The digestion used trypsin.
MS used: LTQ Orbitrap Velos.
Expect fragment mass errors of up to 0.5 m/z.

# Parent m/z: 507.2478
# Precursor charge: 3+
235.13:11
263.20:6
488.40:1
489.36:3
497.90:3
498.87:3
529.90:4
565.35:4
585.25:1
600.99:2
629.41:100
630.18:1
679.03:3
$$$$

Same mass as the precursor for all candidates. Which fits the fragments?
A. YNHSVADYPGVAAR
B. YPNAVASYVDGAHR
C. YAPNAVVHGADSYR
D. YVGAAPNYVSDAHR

Answer: D
Count of matched b and y ions: 2 for A, 3 for B, 2 for C and 8 for D.

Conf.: 99%
Fragment assignments: 629.41 is y12^2, 235.13 is a2, 263.20 is b2, 529.90 is y9^2, 565.35 is y10^2, 679.03 is y13^2, 585.25 is y5